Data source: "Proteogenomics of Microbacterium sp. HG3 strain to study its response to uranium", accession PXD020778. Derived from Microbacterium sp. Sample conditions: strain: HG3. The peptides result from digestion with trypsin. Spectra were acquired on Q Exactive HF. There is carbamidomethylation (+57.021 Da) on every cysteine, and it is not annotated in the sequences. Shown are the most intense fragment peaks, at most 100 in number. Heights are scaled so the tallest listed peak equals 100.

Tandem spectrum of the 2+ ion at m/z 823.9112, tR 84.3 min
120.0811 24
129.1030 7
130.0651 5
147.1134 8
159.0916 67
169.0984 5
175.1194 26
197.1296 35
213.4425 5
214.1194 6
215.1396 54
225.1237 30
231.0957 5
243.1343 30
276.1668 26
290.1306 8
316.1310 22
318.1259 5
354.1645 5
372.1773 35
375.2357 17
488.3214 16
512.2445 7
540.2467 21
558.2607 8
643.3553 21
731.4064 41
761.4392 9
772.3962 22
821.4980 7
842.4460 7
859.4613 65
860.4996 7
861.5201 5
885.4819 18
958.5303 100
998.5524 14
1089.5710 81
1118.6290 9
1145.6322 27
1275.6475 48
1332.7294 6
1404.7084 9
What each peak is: W immonium 159.0916; y1 175.1194; a2 215.1396; b2-18 225.1237; b2 243.1343; y2 276.1668; int(WM-28) 290.1306; int(EW) 316.1310; int(WM) 318.1259; b3-18 354.1645; b3 372.1773; y3 375.2357; y4 488.3214; b4-18 540.2467; b4 558.2607; y6 731.4064; y7-17 842.4460; y7 859.4613; y8 958.5303; y9 1089.5710; y10 1275.6475; y11 1404.7084
Call: ELEWMVQNELVTR
Est. probability: 0.99
Mods: none
Mass error: -3.4 ppm
Intensity explained: 74%
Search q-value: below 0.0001
Residues the ladder does not order: E1-L2, N8-E9